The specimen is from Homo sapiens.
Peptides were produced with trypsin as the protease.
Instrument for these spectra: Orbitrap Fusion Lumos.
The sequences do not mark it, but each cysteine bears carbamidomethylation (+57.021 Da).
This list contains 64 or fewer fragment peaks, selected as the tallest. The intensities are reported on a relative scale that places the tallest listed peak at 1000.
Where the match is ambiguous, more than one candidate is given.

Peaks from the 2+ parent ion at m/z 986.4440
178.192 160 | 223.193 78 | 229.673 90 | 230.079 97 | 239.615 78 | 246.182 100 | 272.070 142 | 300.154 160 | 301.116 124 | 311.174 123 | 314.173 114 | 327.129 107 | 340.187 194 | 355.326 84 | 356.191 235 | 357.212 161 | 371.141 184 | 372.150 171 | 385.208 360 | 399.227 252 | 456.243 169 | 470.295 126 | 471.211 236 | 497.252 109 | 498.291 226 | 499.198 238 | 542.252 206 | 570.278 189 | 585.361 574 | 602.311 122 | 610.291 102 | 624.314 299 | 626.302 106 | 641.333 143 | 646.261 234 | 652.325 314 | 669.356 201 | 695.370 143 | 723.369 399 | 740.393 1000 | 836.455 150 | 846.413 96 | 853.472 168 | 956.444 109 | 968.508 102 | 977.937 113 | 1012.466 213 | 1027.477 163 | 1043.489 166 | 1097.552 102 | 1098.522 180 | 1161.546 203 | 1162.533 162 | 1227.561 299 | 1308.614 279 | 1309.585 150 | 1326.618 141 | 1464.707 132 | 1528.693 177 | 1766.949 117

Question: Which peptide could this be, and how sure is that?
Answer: (pyro)-QCVQFVEAAAHESEQQK (firm, 99%)

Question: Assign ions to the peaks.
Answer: {"272.070": "b2", "371.141": "b3", "499.198": "b4", "646.261": "b5", "956.444": "y8", "977.937": "parent-NH3++", "1027.477": "y9", "1098.522": "y10", "1227.561": "y11", "1308.614": "y12-H2O", "1309.585": "y12-NH3", "1326.618": "y12"}

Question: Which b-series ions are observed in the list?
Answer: b2, b3, b4 and b5.

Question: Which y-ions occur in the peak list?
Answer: y8, y9, y10, y11 and y12.